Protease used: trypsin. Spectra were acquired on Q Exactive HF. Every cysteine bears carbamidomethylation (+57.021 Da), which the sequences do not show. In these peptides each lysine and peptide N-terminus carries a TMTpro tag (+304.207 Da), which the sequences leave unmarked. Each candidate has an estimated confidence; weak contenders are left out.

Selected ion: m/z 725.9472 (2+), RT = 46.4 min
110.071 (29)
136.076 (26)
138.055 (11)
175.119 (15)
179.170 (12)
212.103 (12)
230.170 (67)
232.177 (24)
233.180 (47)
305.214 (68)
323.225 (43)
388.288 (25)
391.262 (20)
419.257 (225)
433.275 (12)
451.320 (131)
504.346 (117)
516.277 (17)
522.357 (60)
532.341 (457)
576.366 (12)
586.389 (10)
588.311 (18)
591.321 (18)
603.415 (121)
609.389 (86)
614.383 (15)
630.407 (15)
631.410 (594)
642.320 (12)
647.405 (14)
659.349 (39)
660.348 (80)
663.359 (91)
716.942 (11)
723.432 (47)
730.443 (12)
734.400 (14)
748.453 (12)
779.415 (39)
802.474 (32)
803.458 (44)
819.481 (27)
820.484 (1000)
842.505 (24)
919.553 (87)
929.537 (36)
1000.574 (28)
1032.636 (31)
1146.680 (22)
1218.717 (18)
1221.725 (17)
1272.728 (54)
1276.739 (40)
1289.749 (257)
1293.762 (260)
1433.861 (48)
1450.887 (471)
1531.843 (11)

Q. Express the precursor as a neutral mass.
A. 1449.880 Da, calculated as (m/z − 1.00728) × 2.

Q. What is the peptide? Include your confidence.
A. NLVPNSAK
Assignment confidence: 0.99

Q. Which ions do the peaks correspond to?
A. 451.320 is y1, 522.357 is y2, 609.389 is y3, 723.432 is y4, 820.484 is y5, 919.553 is y6, 1032.636 is y7, 419.257 is b1, 532.341 is b2, 631.410 is b3, 842.505 is b5, 929.537 is b6, 1000.574 is b7, 802.474 is y5-H2O, 803.458 is y5-NH3, 614.383 is b3-NH3, 391.262 is a1, 504.346 is a2, 603.415 is a3, 716.942 is parent-H2O²⁺, 1450.887 is parent, 212.103 is int PN, 305.214 is whole tag

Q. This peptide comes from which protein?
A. CLIP-associating protein 2 (Clasp2, Q99JD4), residues 190 to 197.

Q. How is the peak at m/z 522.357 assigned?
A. At m/z 522.357 the ion is y2, which denotes the last 2 residues (AK), charge 1+.

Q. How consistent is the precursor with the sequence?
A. Error -0.1 ppm vs. calculated m/z 725.9473.

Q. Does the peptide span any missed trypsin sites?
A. No.